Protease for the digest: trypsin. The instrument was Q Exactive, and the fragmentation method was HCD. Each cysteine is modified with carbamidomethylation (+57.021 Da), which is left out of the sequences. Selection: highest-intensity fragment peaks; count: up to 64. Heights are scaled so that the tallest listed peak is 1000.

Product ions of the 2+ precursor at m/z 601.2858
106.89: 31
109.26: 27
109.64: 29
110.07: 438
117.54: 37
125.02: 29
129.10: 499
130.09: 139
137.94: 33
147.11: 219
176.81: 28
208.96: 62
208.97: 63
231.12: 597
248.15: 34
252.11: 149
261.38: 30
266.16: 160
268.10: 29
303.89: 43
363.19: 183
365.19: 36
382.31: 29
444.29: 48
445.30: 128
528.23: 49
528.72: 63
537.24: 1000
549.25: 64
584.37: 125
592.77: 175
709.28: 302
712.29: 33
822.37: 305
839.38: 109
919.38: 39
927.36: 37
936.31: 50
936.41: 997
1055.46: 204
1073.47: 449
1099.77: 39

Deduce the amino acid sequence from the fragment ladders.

Precursor record: m/z 601.2858 | charge 2+ | neutral mass 1200.557 Da.

With water plus a proton (19.018) as the starting point, the y ladder from the C-terminus reads:
y1 147.11: +128.09 = K
y3 363.19: +216.08 = a gap that fits D + T, or E + S (order open)
y? 549.25: +186.06 = a gap that fits W, or A + D, or E + G (order open)
y? 709.28: +160.03 = C(+57.02)
y? 822.37: +113.09 = L/I
y? 936.41: +114.04 = N
y? 1073.47: +137.06 = H
From the last y ion to the intact peptide (MH+): 128.09 = K

The b series goes from the N-terminus, and its starting value is a proton (1.007):
b2 266.16: +265.15 = a gap that fits H + K (order open)
b? 839.38: +573.22 = unidentified residues
b? 1055.46: +216.08 = a gap that fits D + T, or E + S (order open)
From the last b ion up to MH+ less water: 128.09 = K

Result: KHNLC<186.06><216.08>K, incomplete where a mass is shown. L is written for L/I.

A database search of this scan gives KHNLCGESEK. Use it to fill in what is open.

Gap 186.06 -> GE (186.064)
Gap 216.08 -> SE (216.075)
The whole peptide comes to 1200.556 Da, against 1200.557 measured.

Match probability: 99%
Fragment assignments: 147.11 -> y1 | 363.19 -> y3 | 549.25 -> y5 | 709.28 -> y6 | 822.37 -> y7 | 936.41 -> y8 | 1073.47 -> y9 | 537.24 -> y9++ | 266.16 -> b2 | 839.38 -> b7 | 1055.46 -> b9 | 528.23 -> b9++ | 129.10 -> y1-H2O | 130.09 -> y1-NH3 | 919.38 -> y8-NH3 | 528.72 -> y9-NH3++ | 248.15 -> b2-H2O | 592.77 -> precursor-NH3++ | 252.11 -> internal HN | 365.19 -> internal HNL | 110.07 -> imm(H)